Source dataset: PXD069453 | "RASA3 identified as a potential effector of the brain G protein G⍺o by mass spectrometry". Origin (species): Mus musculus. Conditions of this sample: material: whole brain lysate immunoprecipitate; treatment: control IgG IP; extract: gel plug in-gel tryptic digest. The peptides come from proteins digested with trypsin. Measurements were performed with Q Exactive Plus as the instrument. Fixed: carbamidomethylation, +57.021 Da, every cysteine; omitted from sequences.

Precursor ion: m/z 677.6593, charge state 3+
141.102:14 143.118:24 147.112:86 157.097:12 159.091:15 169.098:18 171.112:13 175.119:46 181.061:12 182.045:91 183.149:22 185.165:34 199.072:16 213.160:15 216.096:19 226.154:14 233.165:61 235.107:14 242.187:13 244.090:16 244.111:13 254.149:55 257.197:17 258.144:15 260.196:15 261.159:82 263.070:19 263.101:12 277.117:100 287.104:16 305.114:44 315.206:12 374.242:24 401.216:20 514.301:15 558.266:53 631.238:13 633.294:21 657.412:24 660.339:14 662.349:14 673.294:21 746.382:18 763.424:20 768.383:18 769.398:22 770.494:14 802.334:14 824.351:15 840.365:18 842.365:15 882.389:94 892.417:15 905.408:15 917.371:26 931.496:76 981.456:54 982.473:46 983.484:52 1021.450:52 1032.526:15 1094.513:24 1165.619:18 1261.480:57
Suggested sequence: KKPGVFIPSCDEDGYYR
Confidence: high
Mods: only the fixed ones | Chemical formula: C91H135N23O28S | Bonds covered: 8 of 16 | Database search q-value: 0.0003 | Source protein: Testican-2 (Spock2, Q9ER58) | Location: 327-343 | Organism: Mus musculus
Peak identities: y1 = 175.119, b2 = 257.197, y4 = 558.266, y10^2+ = 631.238, b6 = 657.412, y5 = 673.294, b7 = 770.494, y6 = 802.334, y7 = 917.371, y10 = 1261.480